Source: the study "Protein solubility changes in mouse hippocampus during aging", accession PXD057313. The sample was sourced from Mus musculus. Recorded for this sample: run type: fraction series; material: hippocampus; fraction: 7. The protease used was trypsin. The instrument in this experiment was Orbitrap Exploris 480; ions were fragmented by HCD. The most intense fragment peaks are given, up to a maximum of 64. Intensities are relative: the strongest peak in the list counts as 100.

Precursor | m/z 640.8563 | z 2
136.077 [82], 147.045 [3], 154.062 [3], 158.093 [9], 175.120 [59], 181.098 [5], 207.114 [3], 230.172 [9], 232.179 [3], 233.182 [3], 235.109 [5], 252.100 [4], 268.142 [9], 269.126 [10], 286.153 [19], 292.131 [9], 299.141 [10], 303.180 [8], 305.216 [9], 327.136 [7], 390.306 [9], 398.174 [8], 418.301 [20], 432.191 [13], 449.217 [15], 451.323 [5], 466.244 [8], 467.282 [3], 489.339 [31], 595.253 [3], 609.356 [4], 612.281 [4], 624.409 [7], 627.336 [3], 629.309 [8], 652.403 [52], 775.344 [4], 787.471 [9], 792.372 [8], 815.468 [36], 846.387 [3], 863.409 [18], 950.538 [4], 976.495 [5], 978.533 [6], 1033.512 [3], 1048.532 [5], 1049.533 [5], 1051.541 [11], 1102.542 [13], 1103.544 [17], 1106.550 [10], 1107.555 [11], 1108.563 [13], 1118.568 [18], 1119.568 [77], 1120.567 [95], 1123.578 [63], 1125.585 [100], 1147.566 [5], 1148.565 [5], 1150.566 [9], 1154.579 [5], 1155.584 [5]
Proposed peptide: [TMTpro]-LAYYYQR
Confidence: 0.99
Mods: a TMTpro tag on the N-terminus
Bonds covered: 6 of 6
Observed mass: 1279.698 Da
Residues the ladder does not order: none
Ions assigned:
136.077 [82] (immonium Y), 147.045 [3] (unknown), 154.062 [3] (unknown), 158.093 [9] (y1-NH3), 175.120 [59] (y1), 181.098 [5] (unknown), 207.114 [3] (unknown), 230.172 [9] (unknown), 232.179 [3] (unknown), 233.182 [3] (unknown), 235.109 [5] (unknown), 252.100 [4] (unknown), 268.142 [9] (unknown), 269.126 [10] (unknown), 286.153 [19] (y2-NH3), 292.131 [9] (unknown), 299.141 [10] (unknown), 303.180 [8] (y2), 305.216 [9] (tag ion), 327.136 [7] (unknown), 390.306 [9] (a1), 398.174 [8] (AYY internal), 418.301 [20] (b1), 432.191 [13] (unknown), 449.217 [15] (y3-NH3), 451.323 [5] (unknown), 466.244 [8] (y3), 467.282 [3] (unknown), 489.339 [31] (b2), 595.253 [3] (unknown), 609.356 [4] (unknown), 612.281 [4] (y4-NH3), 624.409 [7] (a3), 627.336 [3] (unknown), 629.309 [8] (y4), 652.403 [52] (b3), 775.344 [4] (y5-NH3), 787.471 [9] (a4), 792.372 [8] (y5), 815.468 [36] (b4), 846.387 [3] (y6-NH3), 863.409 [18] (y6), 950.538 [4] (a5), 976.495 [5] (unknown), 978.533 [6] (b5), 1033.512 [3] (unknown), 1048.532 [5] (unknown), 1049.533 [5] (unknown), 1051.541 [11] (unknown), 1102.542 [13] (unknown), 1103.544 [17] (unknown), 1106.550 [10] (unknown), 1107.555 [11] (unknown), 1108.563 [13] (unknown), 1118.568 [18] (unknown), 1119.568 [77] (unknown), 1120.567 [95] (unknown), 1123.578 [63] (unknown), 1125.585 [100] (unknown), 1147.566 [5] (unknown), 1148.565 [5] (unknown), 1150.566 [9] (unknown), 1154.579 [5] (unknown), 1155.584 [5] (unknown)